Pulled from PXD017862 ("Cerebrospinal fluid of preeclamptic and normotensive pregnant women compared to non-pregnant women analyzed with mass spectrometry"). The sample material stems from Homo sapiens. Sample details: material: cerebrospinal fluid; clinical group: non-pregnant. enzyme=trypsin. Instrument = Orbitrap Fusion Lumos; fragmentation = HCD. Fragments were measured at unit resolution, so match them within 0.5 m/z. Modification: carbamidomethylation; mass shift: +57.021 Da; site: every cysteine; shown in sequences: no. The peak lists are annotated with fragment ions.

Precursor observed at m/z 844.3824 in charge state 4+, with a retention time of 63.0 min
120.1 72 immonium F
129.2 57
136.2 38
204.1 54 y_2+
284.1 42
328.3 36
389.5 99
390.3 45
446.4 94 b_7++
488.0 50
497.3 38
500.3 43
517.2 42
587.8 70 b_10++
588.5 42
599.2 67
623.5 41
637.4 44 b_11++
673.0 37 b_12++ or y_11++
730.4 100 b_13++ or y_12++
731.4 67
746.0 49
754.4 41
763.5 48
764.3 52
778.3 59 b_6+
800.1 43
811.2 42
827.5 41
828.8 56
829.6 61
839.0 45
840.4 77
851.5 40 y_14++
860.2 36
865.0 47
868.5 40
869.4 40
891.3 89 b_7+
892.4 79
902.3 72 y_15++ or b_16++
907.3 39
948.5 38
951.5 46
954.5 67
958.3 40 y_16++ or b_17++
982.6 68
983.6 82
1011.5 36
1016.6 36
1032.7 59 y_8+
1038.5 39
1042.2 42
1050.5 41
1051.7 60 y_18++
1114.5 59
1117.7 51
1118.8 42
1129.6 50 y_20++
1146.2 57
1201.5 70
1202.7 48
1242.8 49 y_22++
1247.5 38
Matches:
1. DHNCHNLPEGVADLTQ(deam)IDVNVQDHFWDGK: 70%
2. DHNCHNLPEGVADLTQIDVNVQ(deam)DHFWDGK: 10%
Too few site-determining ions to place the modification firmly.
Measured neutral mass: 3373.500 Da